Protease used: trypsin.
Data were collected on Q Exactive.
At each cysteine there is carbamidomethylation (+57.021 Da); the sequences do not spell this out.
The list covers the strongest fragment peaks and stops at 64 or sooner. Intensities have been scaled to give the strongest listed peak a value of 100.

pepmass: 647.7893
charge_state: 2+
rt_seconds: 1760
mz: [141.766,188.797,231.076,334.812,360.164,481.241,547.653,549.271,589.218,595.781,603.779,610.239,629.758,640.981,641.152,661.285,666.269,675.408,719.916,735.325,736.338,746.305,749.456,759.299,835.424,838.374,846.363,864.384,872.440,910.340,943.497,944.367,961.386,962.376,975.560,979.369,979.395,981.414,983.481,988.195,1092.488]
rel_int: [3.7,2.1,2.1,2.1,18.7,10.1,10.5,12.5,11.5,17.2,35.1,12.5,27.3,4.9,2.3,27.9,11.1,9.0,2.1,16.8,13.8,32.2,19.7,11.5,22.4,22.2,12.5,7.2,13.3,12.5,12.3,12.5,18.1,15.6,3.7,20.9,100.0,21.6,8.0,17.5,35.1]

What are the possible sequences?
AMIDEGETDWK (firm, 99%)

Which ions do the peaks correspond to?
549.271,y4
661.285,y5-17
735.325,y6
746.305,b7
846.363,y7-18
864.384,y7
944.367,b9-18
961.386,y8-18
962.376,b9
979.395,y8
1092.488,y9

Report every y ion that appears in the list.
y4, y6, y7, y8 and y9.